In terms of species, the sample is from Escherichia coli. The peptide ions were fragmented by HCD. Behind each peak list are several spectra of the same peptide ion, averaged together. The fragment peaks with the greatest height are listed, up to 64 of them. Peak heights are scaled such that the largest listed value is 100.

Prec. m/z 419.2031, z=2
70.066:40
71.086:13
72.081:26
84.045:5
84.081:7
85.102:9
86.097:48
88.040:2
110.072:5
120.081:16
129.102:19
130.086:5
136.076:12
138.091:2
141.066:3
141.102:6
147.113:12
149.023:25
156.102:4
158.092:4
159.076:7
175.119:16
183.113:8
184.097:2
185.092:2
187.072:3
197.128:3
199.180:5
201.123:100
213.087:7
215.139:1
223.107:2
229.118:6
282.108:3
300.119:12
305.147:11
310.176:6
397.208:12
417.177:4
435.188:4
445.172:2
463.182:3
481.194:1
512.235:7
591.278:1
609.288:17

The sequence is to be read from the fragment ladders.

The precursor is at m/z 419.2031, its charge is 2+, and its neutral mass is 836.392 Da.

Take water plus a proton (19.018) as the start and read the y series from the C-terminus:
y1 147.113: +128.095 = K
y2 310.176: +163.063 = Y
y3 397.208: +87.032 = S
y4 512.235: +115.027 = D
y5 609.288: +97.053 = P
Delta mass, final y ion to intact peptide (MH+): 228.11 = a gap that fits D + L/I, or E + V, or M + P (order open)

Result: [gap 228.11]PDSYK, incomplete where a mass is shown.

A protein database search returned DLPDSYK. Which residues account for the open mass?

Gap 228.11 -> DL (228.111)
Calculated mass 836.392 Da; observed 836.392 Da.

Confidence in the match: 99%
Matched peaks: immonium P = 70.066 | immonium K-17 = 84.081 | immonium L/I = 86.097 | a1 = 88.040 | y1-18 = 129.102 | y1-17 = 130.086 | immonium Y = 136.076 | y1 = 147.113 | int PD-28 = 185.092 | a2 = 201.123 | int PD = 213.087 | b2 = 229.118 | int PDS-18 = 282.108 | int PDS = 300.119 | y5^2 = 305.147 | y2 = 310.176 | y3 = 397.208 | int PDSY = 463.182 | y4 = 512.235 | y5-18 = 591.278 | y5 = 609.288